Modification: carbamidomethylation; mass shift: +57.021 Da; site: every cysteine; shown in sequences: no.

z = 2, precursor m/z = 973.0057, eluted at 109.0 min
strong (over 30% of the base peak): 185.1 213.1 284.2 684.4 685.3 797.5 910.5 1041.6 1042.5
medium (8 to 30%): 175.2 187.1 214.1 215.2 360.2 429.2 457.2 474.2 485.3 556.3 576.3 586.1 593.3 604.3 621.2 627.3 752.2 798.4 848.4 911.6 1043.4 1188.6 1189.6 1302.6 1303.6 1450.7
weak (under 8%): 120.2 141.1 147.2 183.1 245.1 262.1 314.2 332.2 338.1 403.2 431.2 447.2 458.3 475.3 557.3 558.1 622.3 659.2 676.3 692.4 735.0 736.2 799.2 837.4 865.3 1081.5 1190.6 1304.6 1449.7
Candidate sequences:
* VIAPDFNFMLIGAAFYR (prob. 99%)
PTMs: none
Calculated monoisotopic mass: 1943.9968 Da
Mass error: +0.0 ppm
Intensity explained: 64%
Bond coverage: 14 of 16
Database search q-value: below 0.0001
Organism: Mycolicibacterium smegmatis
Measured neutral mass: 1943.997 Da
Residues whose order the peaks leave open: V1-I2, P4-D5
Matched peaks: 120.2 [F immonium], 175.2 [y1], 185.1 [a2], 213.1 [b2], 284.2 [b3], 338.1 [y2], 485.3 [y3], 556.3 [y4], 627.3 [y5], 684.4 [y6], 685.3 [y6 M+1], 797.5 [y7], 798.4 [y7 M+1], 910.5 [y8], 911.6 [y8 M+1], 1041.6 [y9], 1042.5 [y9 M+1], 1188.6 [y10], 1189.6 [y10 M+1], 1302.6 [y11], 1449.7 [y12]

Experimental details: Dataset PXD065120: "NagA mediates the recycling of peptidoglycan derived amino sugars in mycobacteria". Species: Mycolicibacterium smegmatis. The sample: material: whole cells; medium: Middlebrook 7H9; time: mid-exponential phase (OD600 0.8); genotype: nagA deletion mutant. The digest was prepared with trypsin. The mass spectrometer was Orbitrap Fusion. Fragment m/z values are accurate only to about 0.5.